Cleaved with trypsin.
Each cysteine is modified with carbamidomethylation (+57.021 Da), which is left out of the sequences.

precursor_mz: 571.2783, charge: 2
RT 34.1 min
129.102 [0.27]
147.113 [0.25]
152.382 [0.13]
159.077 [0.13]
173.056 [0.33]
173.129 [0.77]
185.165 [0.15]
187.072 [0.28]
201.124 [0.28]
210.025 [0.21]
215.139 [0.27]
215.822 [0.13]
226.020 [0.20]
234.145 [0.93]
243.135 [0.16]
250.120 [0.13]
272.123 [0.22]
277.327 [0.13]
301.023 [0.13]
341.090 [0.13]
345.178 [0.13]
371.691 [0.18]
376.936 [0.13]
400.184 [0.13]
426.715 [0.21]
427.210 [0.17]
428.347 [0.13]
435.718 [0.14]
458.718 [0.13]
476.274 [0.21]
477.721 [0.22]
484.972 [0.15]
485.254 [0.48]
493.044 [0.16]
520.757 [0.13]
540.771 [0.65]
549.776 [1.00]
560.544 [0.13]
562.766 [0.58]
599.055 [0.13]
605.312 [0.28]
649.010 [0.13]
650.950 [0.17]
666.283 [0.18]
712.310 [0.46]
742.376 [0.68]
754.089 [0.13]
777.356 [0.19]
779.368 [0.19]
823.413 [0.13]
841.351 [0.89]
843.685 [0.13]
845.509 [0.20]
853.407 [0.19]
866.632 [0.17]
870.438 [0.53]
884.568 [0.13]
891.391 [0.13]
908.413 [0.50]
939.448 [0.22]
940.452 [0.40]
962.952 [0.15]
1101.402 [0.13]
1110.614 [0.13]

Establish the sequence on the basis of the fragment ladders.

The precursor has m/z 571.2783 and charge 2+, which gives a neutral mass of 1140.542 Da.

y series, read from the C-terminus, starting from water plus a proton (19.018):
y1 147.113: +128.095 = K
y2 234.145: +87.032 = S
y4 476.274: +242.129 = tentatively E + L/I, or K + N, order unknown
y5 605.312: +129.038 = E
y6 742.376: +137.064 = H
y7 870.438: +128.062 = Q
From the last y ion up to MH+: 271.11 = tentatively D + R, order unknown

b series | from N-terminus | start H+ (1.007):
b? 173.056: +172.049 = tentatively D + G, order unknown
b? 272.123: +99.067 = V
b? 400.184: +128.061 = Q
b? 666.283: +266.099 = tentatively E + H, order unknown
b? 779.368: +113.085 = L/I
b? 908.413: +129.045 = E
From the end of the b ladder to the whole peptide (MH+, less water): 215.13 = tentatively K + S, order unknown

Sequence with mass gaps: {172.049}VQHELESK. L = Leu or Ile.

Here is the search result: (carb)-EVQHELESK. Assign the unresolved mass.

172.049: (carb)-E, 172.048 by calculation
The whole peptide comes to 1140.541 Da, against 1140.542 measured.

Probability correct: 0.90
Fragment assignments: y1-H2O at 129.102; y1 at 147.113; b1 at 173.056; y2 at 234.145; b2 at 272.123; y3-H2O at 345.178; y6^2 at 371.691; b3 at 400.184; y7-H2O^2 at 426.715; y7-NH3^2 at 427.210; y7^2 at 435.718; y4 at 476.274; y8^2 at 485.254; precursor-NH3^2 at 562.766; y5 at 605.312; b5 at 666.283; y6 at 742.376; b6 at 779.368; y7-NH3 at 853.407; y7 at 870.438; b7-NH3 at 891.391; b7 at 908.413